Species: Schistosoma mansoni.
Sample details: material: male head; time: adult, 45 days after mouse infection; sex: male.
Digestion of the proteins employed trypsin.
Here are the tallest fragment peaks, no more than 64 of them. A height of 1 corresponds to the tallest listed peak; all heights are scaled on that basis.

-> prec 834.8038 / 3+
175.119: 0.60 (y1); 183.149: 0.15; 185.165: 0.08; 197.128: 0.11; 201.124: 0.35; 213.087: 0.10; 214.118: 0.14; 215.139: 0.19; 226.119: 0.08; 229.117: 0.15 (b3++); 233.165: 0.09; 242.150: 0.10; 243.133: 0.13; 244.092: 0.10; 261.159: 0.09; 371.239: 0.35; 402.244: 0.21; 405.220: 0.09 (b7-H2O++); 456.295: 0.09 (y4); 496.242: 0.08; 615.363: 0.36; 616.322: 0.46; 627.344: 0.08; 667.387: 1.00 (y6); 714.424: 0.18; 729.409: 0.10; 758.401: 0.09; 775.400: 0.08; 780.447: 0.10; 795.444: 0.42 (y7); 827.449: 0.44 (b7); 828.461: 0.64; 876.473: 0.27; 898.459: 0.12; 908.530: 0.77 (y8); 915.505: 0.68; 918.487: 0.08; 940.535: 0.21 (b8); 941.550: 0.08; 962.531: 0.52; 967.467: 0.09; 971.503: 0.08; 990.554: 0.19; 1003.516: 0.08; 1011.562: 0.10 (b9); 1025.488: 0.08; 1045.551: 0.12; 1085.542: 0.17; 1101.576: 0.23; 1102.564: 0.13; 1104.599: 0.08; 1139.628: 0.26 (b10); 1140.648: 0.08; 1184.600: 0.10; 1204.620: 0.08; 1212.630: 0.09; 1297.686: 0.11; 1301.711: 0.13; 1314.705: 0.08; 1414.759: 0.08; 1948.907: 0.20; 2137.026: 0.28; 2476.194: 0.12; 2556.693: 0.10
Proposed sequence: RNWAVSILAQLENVIQPNPALR
Estimated confidence: 0.99
Also possible: none in contention
Modifications: none
Formula: C112H184N34O31
Theoretical neutral mass: 2501.3867 Da
Intensity explained: 32%
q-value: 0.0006
Neutral mass: 2501.390 Da
Order not shown by the fragments: R1-W3, A4-I7, L11-V14, P17-N18, P19-L21